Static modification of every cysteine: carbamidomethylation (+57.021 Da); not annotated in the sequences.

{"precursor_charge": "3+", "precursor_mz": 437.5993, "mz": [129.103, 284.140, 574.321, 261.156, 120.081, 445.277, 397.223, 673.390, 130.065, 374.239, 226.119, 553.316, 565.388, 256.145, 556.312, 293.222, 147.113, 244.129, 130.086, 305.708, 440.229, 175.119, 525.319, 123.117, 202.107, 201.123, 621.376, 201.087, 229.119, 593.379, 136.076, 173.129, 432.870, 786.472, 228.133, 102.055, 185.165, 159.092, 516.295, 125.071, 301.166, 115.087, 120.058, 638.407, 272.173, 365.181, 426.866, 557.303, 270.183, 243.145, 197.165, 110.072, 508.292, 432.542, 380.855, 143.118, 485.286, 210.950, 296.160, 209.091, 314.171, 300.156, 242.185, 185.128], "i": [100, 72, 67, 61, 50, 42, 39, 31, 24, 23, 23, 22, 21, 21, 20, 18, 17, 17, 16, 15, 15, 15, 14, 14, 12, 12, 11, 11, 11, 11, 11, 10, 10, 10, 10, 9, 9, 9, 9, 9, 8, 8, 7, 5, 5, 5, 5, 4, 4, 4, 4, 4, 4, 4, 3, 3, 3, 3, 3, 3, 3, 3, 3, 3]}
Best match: LKPWLVEALNK - 0.99
Modified residues: none
Intensity explained: 50%
Bond coverage: 8 of 10
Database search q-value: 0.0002
Protein match: Peptidase M20/M25/M40, putative (Tb06.28F21.350, Q581E8)
Position in protein: 383-393
Protein's organism: Trypanosoma brucei
Residues whose order the peaks leave open: L1-K2, P3-W4
Annotated peaks: 147.113 y1 +K, 261.156 y2 +N, 374.239 y3 +L, 445.277 y4 +A, 574.321 y5 +E, 673.390 y6 +V, 786.472 y7 +L, 242.185 b2 +LK, 525.319 b4 +PW, 638.407 b5 +L, 129.103 y1-H2O, 130.086 y1-NH3, 243.145 y2-H2O, 244.129 y2-NH3, 556.312 y5-H2O, 508.292 b4-NH3, 621.376 b5-NH3, 296.160 EAL-H2O internal, 300.156 VEA internal, 314.171 EAL internal, 397.223 PWL internal, 102.055 E immonium, 159.092 W immonium

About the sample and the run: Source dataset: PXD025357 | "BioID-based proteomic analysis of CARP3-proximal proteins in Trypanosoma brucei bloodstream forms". The material is from Trypanosoma brucei. Recorded for this sample: material: cells; time: bloodstream form. The protease here was trypsin. Measurements were performed with Q Exactive as the instrument. Processing: isotope clusters collapsed and converted to charge 1; other peaks left as measured.